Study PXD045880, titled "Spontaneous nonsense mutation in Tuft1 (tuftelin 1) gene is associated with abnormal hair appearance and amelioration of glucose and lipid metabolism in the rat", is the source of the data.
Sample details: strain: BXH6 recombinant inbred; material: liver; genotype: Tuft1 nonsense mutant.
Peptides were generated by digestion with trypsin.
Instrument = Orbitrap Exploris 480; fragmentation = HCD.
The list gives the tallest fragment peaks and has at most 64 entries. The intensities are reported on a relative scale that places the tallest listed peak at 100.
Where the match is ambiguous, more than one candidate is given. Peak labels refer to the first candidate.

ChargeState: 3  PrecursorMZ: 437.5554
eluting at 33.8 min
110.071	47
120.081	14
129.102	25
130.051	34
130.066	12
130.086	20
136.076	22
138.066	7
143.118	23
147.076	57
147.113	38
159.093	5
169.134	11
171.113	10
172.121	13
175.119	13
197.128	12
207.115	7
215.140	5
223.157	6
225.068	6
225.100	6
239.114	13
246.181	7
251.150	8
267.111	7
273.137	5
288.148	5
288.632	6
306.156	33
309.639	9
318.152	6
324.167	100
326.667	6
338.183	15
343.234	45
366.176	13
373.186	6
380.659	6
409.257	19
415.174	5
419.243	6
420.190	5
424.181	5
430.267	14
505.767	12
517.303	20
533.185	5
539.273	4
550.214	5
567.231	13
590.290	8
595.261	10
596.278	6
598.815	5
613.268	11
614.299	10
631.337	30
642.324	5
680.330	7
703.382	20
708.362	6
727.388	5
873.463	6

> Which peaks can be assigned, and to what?
147.113 y(1)
246.181 y(2)
343.234 y(3)
172.121 y(3)^2
430.267 y(4)
517.303 y(5)
631.337 y(6)
873.463 y(8)
505.767 y(9)^2
598.815 y(10)^2
567.231 b(4)
129.102 y(1)-H2O
130.086 y(1)-NH3
590.290 y(10)-NH3^2
273.137 a(2)
110.071 imm H
159.093 imm W

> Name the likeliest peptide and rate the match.
1. NWHEINSSPVK	near certain

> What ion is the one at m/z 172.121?
The annotation at m/z 172.121 is y(3)^2, which stands for the last 3 residues (PVK), charge 2+.

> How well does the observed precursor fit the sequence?
That is an error of +2.2 ppm, since the calculated m/z is 437.5544.

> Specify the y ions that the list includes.
y1, y2, y3, y4, y5, y6, y8, y9 and y10.

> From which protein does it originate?
Myomesin 2 (Myom2, A0A8I6AC90), residues 815 to 825.